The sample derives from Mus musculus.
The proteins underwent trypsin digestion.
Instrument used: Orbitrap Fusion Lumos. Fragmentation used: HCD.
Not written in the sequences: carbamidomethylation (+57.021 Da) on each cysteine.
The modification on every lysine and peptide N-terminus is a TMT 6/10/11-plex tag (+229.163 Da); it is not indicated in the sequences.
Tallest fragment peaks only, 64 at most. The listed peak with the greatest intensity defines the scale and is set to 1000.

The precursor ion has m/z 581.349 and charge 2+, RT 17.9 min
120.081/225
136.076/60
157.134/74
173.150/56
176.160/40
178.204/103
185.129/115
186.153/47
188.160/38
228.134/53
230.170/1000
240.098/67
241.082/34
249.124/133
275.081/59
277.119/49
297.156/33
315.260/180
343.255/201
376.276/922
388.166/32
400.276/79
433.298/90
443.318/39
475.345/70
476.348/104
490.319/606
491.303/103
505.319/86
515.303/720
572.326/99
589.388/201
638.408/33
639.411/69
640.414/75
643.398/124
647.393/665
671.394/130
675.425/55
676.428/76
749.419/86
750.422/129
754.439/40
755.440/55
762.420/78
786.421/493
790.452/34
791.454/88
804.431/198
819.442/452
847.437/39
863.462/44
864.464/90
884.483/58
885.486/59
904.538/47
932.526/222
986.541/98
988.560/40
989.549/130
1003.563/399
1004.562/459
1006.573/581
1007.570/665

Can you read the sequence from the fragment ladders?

The precursor m/z of 581.349 at charge 2+ translates to a neutral mass of 1160.683 Da.

y series, C-terminal end first, starting from the mass of water plus a proton (19.018):
y1 376.276: +357.258 = K(+229.16)
y2 491.303: +115.027 = D
y(n) 647.393: +156.090 = possibly R, or G + V (order not shown)
y(n) 762.420: +115.027 = D
y(n) 819.442: +57.022 = G
The last y ion falls 342.25 short of MH+, which corresponds to L/I with the terminal +229.16

Stepping through the b ions from the N-terminus, beginning from a proton (1.007):
b1 343.255: +342.248 = L/I with the terminal +229.16
b2 400.276: +57.021 = G
b3 515.303: +115.027 = D
b4 572.326: +57.023 = G
b5 671.394: +99.068 = V
b6 786.421: +115.027 = D
Going from the last b ion to the whole peptide (MH+ minus water): 357.26 = K(+229.16)

The spectrum matches LGDGVDK, whose calculated mass is 1160.681 Da. The ladders do not distinguish L from I.

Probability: 99%
Fragment annotation: whole tag = 230.17, a1 = 315.26, b1 = 343.26, y1 = 376.28, b2 = 400.28, y2 = 491.30, b3 = 515.30, b4 = 572.33, a5 = 643.40, y4 = 647.39, b5 = 671.39, y5 = 762.42, b6 = 786.42, y6 = 819.44